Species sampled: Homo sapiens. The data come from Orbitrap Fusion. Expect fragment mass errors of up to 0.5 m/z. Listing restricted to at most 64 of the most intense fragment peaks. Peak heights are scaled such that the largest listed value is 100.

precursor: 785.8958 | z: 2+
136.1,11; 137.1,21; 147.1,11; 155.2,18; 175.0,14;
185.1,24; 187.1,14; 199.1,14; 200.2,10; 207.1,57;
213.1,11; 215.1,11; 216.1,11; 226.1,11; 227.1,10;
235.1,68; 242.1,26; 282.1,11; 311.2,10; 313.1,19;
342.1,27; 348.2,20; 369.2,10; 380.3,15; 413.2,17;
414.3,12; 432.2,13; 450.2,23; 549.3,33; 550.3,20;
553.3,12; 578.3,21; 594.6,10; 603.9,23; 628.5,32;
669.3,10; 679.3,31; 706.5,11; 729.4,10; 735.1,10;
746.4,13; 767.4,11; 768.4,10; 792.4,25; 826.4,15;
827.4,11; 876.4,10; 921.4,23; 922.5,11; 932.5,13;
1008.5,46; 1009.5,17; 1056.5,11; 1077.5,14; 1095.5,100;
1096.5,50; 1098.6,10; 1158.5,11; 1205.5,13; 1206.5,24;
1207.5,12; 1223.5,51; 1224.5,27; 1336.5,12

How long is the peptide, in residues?
Length: 13 residues.

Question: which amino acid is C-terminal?
R (arginine).

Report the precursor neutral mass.
1569.777 Da = 2 × (m/z − 1.00728).

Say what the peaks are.
185.1 → y1 +R[Label:13C(6)15N(4)]
313.1 → y2 +Q
450.2 → y3 +H
578.3 → y4 +Q
679.3 → y5 +T
792.4 → y6 +L
921.4 → y7 +E
1008.5 → y8 +S
1095.5 → y9 +S
1223.5 → y10 +Q
1336.5 → y11 +I
235.1 → b2 +SF
348.2 → b3 +I
432.2 → y3-18
1077.5 → y9-18
1205.5 → y10-18
1206.5 → y10-17
207.1 → a2
922.5 → y7+i
1009.5 → y8+i
1096.5 → y9+i
1207.5 → y10-17+i
1224.5 → y10+i

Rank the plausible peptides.
1) SFIQSSELTQHQR[Label:13C(6)15N(4)] (99%)

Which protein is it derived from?
Zinc finger protein 629 (ZNF629, Q9UEG4), residues 326 to 338.

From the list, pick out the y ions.
y1, y2, y3, y4, y5, y6, y7, y8, y9, y10 and y11.

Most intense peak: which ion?
Peak at m/z 1095.5, assigned y9: the last 9 residues (SSELTQHQR), charge 1+.